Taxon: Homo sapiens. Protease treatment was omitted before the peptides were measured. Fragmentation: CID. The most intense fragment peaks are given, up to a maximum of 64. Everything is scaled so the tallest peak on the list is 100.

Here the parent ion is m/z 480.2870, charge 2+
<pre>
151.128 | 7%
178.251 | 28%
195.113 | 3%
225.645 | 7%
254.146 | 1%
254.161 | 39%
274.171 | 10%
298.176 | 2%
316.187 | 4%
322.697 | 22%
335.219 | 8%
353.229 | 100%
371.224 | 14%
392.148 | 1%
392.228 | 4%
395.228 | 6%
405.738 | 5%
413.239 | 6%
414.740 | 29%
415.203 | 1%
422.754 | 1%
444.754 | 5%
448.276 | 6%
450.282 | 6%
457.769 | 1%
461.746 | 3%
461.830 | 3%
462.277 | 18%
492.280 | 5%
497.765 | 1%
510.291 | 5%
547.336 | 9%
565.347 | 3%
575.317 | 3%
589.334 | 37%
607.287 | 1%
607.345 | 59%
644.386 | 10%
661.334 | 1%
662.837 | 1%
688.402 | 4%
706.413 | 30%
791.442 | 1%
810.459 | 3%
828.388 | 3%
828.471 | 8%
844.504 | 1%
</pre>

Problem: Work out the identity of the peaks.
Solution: 195.113 [internal PP], 225.645 [b4++], 254.161 [b2], 274.171 [b5++], 298.176 [y3-H2O], 316.187 [y3], 322.697 [b6++], 335.219 [b3-H2O], 353.229 [b3], 371.224 [b7++], 395.228 [y4-H2O], 405.738 [b8-H2O++], 413.239 [y4], 414.740 [b8++], 450.282 [b4], 492.280 [y5-H2O], 510.291 [y5], 547.336 [b5], 589.334 [y6-H2O], 607.345 [y6], 644.386 [b6], 688.402 [y7-H2O], 706.413 [y7], 810.459 [b8-H2O], 828.471 [b8]

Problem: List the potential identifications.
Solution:
#1 RPVPPPPSL - 99%

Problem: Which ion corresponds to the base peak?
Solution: m/z 353.229 is labelled b3, which refers to the first 3 residues (RPV), charge 1+.

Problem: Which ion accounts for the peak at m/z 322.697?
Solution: It is b6++ at m/z 322.697: the first 6 residues (RPVPPP), charge 2+.